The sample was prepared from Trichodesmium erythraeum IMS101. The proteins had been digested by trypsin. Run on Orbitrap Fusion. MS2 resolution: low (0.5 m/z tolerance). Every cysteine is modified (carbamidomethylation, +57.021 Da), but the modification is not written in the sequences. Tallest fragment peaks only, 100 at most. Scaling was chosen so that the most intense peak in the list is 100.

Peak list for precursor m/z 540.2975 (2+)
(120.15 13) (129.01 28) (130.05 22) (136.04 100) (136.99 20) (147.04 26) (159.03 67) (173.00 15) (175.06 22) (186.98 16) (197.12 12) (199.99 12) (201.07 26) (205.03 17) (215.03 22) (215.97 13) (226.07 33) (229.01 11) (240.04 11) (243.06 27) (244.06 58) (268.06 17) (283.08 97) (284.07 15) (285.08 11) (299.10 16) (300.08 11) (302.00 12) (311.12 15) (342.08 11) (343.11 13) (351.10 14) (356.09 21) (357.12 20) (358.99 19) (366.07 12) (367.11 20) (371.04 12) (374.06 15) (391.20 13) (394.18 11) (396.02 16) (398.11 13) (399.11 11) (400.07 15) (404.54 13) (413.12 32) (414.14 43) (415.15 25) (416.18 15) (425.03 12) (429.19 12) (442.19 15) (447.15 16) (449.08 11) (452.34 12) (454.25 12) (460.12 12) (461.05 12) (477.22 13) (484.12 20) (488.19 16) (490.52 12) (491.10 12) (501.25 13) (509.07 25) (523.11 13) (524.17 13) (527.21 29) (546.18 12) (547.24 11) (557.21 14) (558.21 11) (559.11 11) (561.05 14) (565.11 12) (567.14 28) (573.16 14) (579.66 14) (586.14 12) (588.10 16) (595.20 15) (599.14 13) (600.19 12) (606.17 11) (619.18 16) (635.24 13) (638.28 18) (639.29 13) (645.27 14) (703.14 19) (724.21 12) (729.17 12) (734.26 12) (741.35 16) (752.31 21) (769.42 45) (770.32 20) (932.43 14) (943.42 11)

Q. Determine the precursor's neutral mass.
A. In daltons, 1078.580, from (m/z − 1.00728) × 2.

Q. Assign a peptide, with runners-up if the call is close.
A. {"FYNQIGLPK": "99%"}

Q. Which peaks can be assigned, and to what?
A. 129.01 is y1-18; 136.04 is imm. Y; 147.04 is y1; 226.07 is y2-18; 244.06 is y2; 283.08 is a2; 311.12 is b2; 357.12 is y3; 414.14 is y4; 425.03 is b3; 527.21 is y5; 638.28 is y6-17 or a5; 752.31 is y7-17; 769.42 is y7; 770.32 is y7 13C; 932.43 is y8

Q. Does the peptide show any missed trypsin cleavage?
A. No missed cleavages.